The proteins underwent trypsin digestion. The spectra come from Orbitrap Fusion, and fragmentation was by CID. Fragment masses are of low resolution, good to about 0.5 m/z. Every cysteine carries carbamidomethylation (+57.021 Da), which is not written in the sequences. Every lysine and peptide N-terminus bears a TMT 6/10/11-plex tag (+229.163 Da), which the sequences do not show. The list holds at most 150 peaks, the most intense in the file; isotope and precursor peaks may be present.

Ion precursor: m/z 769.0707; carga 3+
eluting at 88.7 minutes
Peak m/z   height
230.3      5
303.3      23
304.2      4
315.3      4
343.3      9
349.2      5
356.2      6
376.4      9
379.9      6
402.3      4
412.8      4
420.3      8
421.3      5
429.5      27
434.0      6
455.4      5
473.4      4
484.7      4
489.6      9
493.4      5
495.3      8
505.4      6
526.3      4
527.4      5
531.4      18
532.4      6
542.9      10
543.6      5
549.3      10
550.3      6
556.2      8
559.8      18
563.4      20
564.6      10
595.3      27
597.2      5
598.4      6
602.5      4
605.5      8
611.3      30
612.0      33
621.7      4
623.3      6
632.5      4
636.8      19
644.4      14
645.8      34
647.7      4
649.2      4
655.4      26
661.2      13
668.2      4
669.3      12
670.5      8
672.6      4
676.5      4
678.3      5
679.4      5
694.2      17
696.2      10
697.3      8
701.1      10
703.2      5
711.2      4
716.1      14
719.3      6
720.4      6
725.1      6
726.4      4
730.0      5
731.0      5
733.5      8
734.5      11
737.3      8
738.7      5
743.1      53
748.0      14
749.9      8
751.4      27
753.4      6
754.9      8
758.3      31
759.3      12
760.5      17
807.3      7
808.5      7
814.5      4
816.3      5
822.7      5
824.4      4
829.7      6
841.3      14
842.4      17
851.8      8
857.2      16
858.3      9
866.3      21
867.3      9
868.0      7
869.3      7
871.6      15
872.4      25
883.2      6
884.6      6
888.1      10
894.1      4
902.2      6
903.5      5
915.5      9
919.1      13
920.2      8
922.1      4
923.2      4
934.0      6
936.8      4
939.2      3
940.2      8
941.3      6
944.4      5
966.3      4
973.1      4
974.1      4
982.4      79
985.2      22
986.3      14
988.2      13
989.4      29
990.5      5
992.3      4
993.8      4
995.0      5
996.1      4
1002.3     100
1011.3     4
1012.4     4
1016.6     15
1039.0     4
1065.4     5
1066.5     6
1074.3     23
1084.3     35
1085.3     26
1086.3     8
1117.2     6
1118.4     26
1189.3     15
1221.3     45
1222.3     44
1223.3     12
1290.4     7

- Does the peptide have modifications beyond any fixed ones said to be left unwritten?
  No, there is none to report.

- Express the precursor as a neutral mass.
  Neutral mass = 3 × (m/z − 1.00728) = 2304.190 Da.

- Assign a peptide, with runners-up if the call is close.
  TAELNVQVPEEPTHLDQR
Certainty: high

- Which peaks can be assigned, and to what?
  y5 (668.2); y7 (866.3); y10 (1221.3); y10^2+ (611.3); y11^2+ (661.2); y17^2+ (988.2); b4 (644.4); b5 (758.3); b6 (857.2); b7 (985.2); b8 (1084.3); b16^2+ (1002.3); y4 or b3 (531.4); b14^2+ or y15^2+ (888.1); b5 isotope (759.3); b6 isotope (858.3); y7 isotope (867.3); b7 isotope (986.3); b8 isotope (1085.3)

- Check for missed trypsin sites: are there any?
  None present.